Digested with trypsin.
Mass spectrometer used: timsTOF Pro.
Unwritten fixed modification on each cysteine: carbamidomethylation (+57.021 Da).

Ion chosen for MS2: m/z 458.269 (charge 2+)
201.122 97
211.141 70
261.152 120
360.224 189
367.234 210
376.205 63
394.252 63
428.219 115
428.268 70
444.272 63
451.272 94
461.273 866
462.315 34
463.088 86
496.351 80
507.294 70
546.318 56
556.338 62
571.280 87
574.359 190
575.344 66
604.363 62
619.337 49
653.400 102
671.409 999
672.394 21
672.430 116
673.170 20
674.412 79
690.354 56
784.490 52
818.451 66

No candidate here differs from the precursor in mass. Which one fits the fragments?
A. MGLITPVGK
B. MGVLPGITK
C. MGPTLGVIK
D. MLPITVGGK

D, peptide MLPITVGGK. How many b and y ions does each candidate match? 1 for A, 1 for B, 1 for C and 6 for D.

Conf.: very high, 99%
Annotation: 201.122 -> int TV, 261.152 -> y3+, 360.224 -> y4+, 461.273 -> y5+, 556.338 -> y6-H2O+, 574.359 -> y6+, 653.400 -> y7-H2O+, 671.409 -> y7+, 784.490 -> y8+